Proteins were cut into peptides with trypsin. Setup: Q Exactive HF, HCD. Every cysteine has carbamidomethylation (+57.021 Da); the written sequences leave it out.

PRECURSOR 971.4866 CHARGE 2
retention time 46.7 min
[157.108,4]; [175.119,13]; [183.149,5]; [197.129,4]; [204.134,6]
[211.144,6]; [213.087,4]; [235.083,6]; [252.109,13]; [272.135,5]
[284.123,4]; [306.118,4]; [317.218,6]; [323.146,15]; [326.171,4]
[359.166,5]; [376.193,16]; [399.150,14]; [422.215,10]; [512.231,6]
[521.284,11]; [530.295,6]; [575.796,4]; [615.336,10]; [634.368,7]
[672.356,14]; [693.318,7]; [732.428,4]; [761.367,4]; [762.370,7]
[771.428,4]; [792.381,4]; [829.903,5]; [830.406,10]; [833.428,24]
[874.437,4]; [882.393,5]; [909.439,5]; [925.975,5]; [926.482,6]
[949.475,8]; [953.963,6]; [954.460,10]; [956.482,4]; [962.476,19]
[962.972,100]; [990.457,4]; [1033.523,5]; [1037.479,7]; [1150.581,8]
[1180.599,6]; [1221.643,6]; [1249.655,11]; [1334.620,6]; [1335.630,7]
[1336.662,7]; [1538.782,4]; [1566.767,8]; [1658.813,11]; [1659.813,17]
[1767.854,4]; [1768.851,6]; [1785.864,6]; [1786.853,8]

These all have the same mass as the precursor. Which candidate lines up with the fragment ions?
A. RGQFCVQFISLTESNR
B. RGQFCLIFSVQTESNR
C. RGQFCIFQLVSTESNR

Select C (RGQFCIFQLVSTESNR).

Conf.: firm
Fragment ions: y1-H2O at 157.108 | y1 at 175.119 | y2-NH3 at 272.135 | y3-NH3 at 359.166 | y3 at 376.193 | b9^2+ at 575.796 | y6 at 693.318 | b6 at 762.370 | y7 at 792.381 | b7 at 909.439 | parent-H2O^2+ at 962.476 | parent-NH3^2+ at 962.972 | y9 at 1033.523 | b8 at 1037.479 | b9 at 1150.581 | y10 at 1180.599 | b10 at 1249.655 | b11 at 1336.662 | a13 at 1538.782 | b13 at 1566.767 | b15 at 1767.854 | y15-NH3 at 1768.851 | y15 at 1785.864 | y15 iso1 at 1786.853